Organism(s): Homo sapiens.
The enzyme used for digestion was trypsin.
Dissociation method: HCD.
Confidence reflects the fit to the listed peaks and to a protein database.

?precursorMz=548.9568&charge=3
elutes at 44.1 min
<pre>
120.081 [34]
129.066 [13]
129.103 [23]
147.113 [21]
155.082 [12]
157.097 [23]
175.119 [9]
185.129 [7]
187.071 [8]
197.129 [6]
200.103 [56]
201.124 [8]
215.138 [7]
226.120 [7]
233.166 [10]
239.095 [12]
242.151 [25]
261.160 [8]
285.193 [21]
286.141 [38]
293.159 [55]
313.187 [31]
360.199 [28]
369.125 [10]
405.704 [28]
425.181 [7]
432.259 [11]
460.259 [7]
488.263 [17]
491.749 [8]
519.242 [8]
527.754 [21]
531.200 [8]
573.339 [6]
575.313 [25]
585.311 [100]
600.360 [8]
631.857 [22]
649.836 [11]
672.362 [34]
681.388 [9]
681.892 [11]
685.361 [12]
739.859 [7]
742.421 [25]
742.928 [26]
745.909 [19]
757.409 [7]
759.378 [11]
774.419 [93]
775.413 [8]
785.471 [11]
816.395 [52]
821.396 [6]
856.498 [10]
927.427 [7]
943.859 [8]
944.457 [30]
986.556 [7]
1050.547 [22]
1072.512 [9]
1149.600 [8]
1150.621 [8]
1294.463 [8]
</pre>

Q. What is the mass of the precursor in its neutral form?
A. 1643.849 Da, from (m/z − 1.00728) × 3.

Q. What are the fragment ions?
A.
120.08	F immonium
129.07	b2
175.12	y1
185.13	int. AL
200.10	b3
226.12	int. PQ
233.17	int. LF-CO
242.15	int. LQ
261.16	int. LF
285.19	a4
293.16	y5++
313.19	b4
360.20	y3
432.26	a5
460.26	b5
488.26	y4
527.75	y10-H2O++
573.34	b6
585.31	y5
759.38	y7
816.40	y8
927.43	y9-NH3
944.46	y9
1072.51	y10

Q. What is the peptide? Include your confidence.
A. GAALFLQQGSSPQGQR, near certain, 99%

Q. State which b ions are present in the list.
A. b2, b3, b4, b5 and b6.

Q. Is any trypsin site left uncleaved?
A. No missed cleavages.